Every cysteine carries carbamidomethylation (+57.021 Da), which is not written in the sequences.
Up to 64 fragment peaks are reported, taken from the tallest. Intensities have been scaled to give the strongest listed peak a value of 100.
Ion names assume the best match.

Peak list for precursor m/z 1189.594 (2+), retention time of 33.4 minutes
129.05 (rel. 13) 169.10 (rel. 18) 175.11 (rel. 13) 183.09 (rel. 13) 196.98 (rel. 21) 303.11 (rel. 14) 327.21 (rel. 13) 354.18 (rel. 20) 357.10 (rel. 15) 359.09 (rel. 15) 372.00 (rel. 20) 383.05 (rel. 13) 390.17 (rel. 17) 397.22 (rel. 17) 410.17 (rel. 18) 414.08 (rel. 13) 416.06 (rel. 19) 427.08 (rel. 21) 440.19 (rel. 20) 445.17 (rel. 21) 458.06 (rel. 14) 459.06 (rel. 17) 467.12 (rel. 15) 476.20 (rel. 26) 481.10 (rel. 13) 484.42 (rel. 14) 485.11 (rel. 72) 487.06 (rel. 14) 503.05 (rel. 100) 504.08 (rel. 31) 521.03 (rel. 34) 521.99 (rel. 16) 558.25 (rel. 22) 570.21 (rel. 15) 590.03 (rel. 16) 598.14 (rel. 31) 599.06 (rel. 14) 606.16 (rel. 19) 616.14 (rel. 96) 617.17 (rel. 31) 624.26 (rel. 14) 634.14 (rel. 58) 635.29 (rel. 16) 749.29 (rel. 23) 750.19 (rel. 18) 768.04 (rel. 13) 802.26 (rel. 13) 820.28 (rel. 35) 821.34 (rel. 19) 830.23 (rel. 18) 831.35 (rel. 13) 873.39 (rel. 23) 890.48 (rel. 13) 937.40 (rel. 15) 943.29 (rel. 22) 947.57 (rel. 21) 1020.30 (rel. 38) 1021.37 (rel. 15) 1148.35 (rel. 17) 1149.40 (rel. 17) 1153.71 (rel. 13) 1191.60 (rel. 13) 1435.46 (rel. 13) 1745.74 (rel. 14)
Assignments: 175.11 y1 +R, 476.20 y4 +TEA, 749.29 y7 +SGE, 820.28 y8 +A, 1020.30 y10 +SL, 1148.35 y11 +Q, 624.26 y12 2+ +V, 1435.46 y14 +ST, 390.17 b5, 521.03 b6 +M, 634.14 b7 +L, 830.23 b9 +PV, 943.29 b10 +I, 357.10 y3-H2O, 458.06 y4-H2O, 459.06 y4-NH3, 372.00 b5-H2O, 503.05 b6-H2O, 616.14 b7-H2O, 606.16 a7, 1745.74 a19, 802.26 a9 or y8-H2O, 504.08 b6-H2O iso1, 521.99 b6 iso1, 617.17 b7-H2O iso1, 635.29 b7 iso1, 821.34 y8 iso1, 1021.37 y10 iso1
Interpretation: SGSGTMLPVISTVQSLASGETEAR - confident
Modifications: none; Calculated monoisotopic mass: 2377.1795 Da; Intensity explained: 54%; Bonds covered: 12 of 23; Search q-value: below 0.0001; Protein match: Without children, isoform B (woc, A8JRE3); Location: 1010-1033

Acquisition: Species listed for the study: Drosophila melanogaster and Homo sapiens. The sample: strain: S2. Enzymatic digestion was performed using trypsin. MS used: Orbitrap Fusion. MS2 resolution: low (0.5 m/z tolerance).